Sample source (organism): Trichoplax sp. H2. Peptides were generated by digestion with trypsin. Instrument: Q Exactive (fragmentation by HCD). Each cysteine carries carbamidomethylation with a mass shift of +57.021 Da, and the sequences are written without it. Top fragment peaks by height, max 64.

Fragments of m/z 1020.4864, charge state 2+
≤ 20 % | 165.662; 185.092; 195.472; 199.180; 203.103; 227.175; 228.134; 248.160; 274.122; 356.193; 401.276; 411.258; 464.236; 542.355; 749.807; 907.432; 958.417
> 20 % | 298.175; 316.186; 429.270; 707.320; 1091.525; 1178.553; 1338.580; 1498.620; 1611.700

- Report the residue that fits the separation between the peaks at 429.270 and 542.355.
  The spacing comes out at 113.085. That corresponds to leucine or isoleucine (L/I), residue mass 113.084.

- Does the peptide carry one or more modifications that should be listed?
  Modifications to report: none.

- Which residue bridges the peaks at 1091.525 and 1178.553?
  The separation is 87.028, consistent with serine (S) at residue mass 87.032.

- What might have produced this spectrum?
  {"TTIIICCSPSSINESETK": "very strong, 99%"}

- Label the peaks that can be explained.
  248.160,y2 +TK
464.236,y4 +SE
707.320,y6 +NE
907.432,y8 +SI
1091.525,y10 +PS
1178.553,y11 +S
1338.580,y12 +C
1498.620,y13 +C
749.807,y13 2+
1611.700,y14 +I
203.103,b2 +TT
316.186,b3 +I
429.270,b4 +I
542.355,b5 +I
185.092,b2-H2O
298.175,b3-H2O
411.258,b4-H2O
401.276,a4
199.180,internal-II-CO
227.175,internal-II
228.134,internal-IN
274.122,internal-IC

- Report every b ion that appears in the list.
  b2, b3, b4 and b5.

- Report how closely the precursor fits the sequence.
  Theory gives m/z 1020.4848; the error is then +1.5 ppm.

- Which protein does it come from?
  Kinesin-like protein (TRIADDRAFT_54045, B3RQY5, Trichoplax adhaerens), residues 297 to 314.

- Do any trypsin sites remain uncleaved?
  The peptide contains none.